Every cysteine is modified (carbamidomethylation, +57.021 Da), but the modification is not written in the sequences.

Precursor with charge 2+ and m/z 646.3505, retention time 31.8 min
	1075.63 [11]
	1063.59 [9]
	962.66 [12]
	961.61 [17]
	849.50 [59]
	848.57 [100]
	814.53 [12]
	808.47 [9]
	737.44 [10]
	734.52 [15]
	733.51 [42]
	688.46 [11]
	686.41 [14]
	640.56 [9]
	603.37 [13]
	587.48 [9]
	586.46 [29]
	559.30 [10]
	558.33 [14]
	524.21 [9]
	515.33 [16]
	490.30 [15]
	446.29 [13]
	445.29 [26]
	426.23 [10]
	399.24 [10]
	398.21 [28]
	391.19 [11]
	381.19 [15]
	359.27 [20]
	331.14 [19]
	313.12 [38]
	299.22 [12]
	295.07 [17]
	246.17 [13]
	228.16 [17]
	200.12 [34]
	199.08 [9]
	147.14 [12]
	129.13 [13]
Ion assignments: {"848.57": "y8+", "849.50": "y8+ iso1", "733.51": "y7+", "313.12": "b3-H2O+", "586.46": "y6+", "359.27": "y3+", "331.14": "b3+", "228.16": "y2-H2O+", "961.61": "y9+", "515.33": "y5+", "734.52": "y7+ iso1", "129.13": "y1-H2O+", "246.17": "y2+", "147.14": "y1+", "962.66": "y9+ iso1", "1075.63": "y10+", "426.23": "b4-H2O+", "559.30": "b5+", "587.48": "y6+ iso1", "199.08": "b2-H2O+"}
Leading candidate: ESNIDFAGVIVK
How sure: 0.99
Elemental formula: C58H94N14O19
Calculated monoisotopic mass: 1290.6820 Da
Error: +3.5 ppm
Explained intensity: 62%
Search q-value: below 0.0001
Taxon: Nitrosopumilus maritimus
Measured neutral mass: 1290.686 Da

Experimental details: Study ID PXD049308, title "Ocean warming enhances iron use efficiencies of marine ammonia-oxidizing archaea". The biological source of the sample is Nitrosopumilus maritimus SCM1. Conditions of this sample: strain: SCM1; material: whole cells; medium: trace metal clean medium with 1 mM ammonia. Protease: trypsin. The mass spectrometer was Orbitrap Fusion. Fragment m/z values are accurate only to about 0.5.